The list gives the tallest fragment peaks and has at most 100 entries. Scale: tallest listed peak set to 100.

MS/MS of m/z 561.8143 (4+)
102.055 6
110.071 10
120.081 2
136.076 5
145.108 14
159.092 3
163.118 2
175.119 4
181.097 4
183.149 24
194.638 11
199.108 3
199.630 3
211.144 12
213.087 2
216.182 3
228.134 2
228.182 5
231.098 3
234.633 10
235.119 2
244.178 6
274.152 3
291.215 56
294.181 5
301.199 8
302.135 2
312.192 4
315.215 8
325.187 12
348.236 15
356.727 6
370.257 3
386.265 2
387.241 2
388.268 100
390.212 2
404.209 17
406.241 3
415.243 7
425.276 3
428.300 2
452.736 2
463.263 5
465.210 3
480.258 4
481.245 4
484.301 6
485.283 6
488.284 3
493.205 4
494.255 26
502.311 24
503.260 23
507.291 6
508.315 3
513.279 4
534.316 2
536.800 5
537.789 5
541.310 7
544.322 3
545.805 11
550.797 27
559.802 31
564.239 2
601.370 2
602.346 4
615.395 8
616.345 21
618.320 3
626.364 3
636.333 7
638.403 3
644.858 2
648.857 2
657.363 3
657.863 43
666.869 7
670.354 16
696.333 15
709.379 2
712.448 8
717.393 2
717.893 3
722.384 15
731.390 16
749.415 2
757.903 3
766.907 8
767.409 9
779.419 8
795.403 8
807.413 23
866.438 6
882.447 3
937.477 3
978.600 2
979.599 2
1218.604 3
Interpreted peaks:
388.268 → y2
291.215 → y1
657.863 → b11-H2O++
559.802 → b9++
550.797 → b9-H2O++
494.255 → b8-H2O++
502.311 → y3
183.149 → int(PL-CO)
503.260 → b8++
807.413 → b6
616.345 → b10++
404.209 → b6++
670.354 → b5
731.390 → b12++
722.384 → b12-H2O++
145.108 → intact tag
325.187 → int(PLN)
211.144 → int(PL)
194.638 → y2++
110.071 → immonium H
767.409 → b13++ isotope
315.215 → b2
779.419 → a6
766.907 → b13++
712.448 → y5
615.395 → y4
666.869 → b11++
541.310 → b4
484.301 → y3-H2O
244.178 → b1
485.283 → y3-NH3
356.727 → y5++
102.055 → immonium E
507.291 → y8++
294.181 → int(PTL-H2O)
312.192 → int(PTL)
493.205 → int(PEEH)
181.097 → int(PT-H2O)
370.257 → y2-H2O
199.108 → int(PT)
465.210 → int(EHPT)
216.182 → a1
757.903 → b13-H2O++
425.276 → int(PTLL)
231.098 → int(TE)
302.135 → int(TEA)
235.119 → int(HP)
452.736 → b7++
213.087 → int(TE-H2O)
228.134 → int(LN)
Rank 1: (itraq4)-VAPEEHPTLLTEAPLNPK(itraq4)
Certainty: firm, 99%
Mods: an iTRAQ 4-plex tag on the N-terminus and an iTRAQ 4-plex tag on K18
Formula: C96[13C]6H166N24[15N]2O30
Precursor mass error: -5.5 ppm
Backbone bonds with an ion: 16 of 17
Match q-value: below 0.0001
Neutral mass: 2243.228 Da
Order taken from the database: P3-E4

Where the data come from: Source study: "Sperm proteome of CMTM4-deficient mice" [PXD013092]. The sample comes from Mus musculus. Sample conditions: material: sperm; itraq mix: Cmtm4 knockout and wild type. Proteins were subjected to digestion with trypsin. The spectra were recorded on Q Exactive.